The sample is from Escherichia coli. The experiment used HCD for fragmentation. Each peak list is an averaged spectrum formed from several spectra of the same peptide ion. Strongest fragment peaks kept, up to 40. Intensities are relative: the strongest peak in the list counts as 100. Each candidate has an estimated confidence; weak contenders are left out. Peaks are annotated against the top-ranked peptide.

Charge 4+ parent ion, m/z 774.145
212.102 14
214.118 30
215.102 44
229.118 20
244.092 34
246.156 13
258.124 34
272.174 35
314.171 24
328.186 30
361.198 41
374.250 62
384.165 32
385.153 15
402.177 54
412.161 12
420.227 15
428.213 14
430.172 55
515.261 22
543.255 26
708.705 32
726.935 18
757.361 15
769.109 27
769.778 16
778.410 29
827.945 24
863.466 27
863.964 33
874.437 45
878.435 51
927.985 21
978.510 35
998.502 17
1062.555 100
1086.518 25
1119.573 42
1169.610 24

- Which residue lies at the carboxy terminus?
  The residue is lysine (K).

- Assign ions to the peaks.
  374.250: y3
874.437: y8
1086.518: y10
778.410: y14++
827.945: y15++
863.466: y16++
927.985: y17++
978.510: y18++
1062.555: y20++
708.705: y20+++
1119.573: y21++
244.092: b3
430.172: b4
543.255: b5
412.161: b4-H2O
402.177: a4
515.261: a5
212.102: int. NP
214.118: int. VN
215.102: int. DV
229.118: int. ID
258.124: int. AW
314.171: int. DVV
328.186: int. IDV
428.213: int. DVVN
863.964: y16++ 13C

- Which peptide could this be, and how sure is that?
    GDAWIDVVNPATEAVISRIPDGQAEDARK (99%)

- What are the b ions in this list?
  b3, b4 and b5.